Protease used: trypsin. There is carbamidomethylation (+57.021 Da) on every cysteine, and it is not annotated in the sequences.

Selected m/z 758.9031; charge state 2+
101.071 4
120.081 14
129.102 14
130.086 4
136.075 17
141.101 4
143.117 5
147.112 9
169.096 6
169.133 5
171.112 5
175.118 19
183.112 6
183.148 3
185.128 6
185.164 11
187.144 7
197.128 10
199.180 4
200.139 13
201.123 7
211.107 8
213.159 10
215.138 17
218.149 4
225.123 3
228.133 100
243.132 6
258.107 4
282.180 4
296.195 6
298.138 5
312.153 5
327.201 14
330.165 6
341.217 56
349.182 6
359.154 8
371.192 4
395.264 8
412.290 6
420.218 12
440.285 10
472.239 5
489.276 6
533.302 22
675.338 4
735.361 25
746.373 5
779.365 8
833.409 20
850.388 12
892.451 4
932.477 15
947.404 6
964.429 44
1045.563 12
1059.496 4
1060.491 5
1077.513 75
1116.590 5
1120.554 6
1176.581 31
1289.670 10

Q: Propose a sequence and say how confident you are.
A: ITDAALVSAADLSNR
Confidence: near certain

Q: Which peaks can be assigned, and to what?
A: y1 = 175.118, y4 = 489.276, y6 = 675.338, y7 = 746.373, y8 = 833.409, y9 = 932.477, y10 = 1045.563, y11 = 1116.590, b2 = 215.138, b3 = 330.165, b5 = 472.239, b2-H2O = 197.128, b3-H2O = 312.153, a2 = 187.144

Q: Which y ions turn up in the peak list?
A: y1, y4, y6, y7, y8, y9, y10 and y11.

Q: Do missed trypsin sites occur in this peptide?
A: No missed sites.

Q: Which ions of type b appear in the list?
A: b2, b3 and b5.